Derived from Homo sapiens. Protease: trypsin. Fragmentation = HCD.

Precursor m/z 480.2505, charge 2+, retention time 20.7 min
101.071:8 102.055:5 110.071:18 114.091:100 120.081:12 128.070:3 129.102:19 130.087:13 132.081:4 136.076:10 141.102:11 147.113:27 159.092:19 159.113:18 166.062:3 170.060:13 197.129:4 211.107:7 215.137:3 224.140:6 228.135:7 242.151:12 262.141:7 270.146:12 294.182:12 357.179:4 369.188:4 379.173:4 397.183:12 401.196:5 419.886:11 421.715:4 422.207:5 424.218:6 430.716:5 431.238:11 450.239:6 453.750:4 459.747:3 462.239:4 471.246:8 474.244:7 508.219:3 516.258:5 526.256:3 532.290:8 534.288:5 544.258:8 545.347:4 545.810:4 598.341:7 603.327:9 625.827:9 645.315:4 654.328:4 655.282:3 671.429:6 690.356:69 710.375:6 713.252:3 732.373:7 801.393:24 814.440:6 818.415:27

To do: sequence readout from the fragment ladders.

A precursor at m/z 480.2505 with charge 2+ means a neutral mass of 958.486 Da.

The y series goes from the C-terminus, and its starting value is water plus a proton (19.018):
y1 147.113: +128.095 = K
y2 294.182: +147.069 = F
y3 431.238: +137.056 = H
y4 532.290: +101.052 = T
y5 603.327: +71.037 = A
y6 690.356: +87.029 = S
y7 818.415: +128.059 = Q
Between the last y ion and the whole peptide (MH+): 141.08 = V with the terminal +42.01

b fragments, read from the N-terminus, starting with one proton (1.007):
b 270.146: +269.139 = a stretch that the mass alone does not identify
b 357.179: +87.033 = S

This spectrum was matched to [Acetyl]-VQSATHFK, which has a computed mass of 958.487 Da.

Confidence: firm
Fragment ions: {"114.091": "a1", "690.356": "y6", "818.415": "y7", "147.113": "y1", "801.393": "y7-NH3", "129.102": "y1-H2O", "110.071": "imm(H)", "130.087": "y1-NH3", "242.151": "a2", "294.182": "y2", "120.081": "imm(F)", "397.183": "internal-SATH", "270.146": "b2", "431.238": "y3", "603.327": "y5", "101.071": "imm(Q)", "471.246": "prec-H2O++", "532.290": "y4", "401.196": "y7-NH3++", "357.179": "b3"}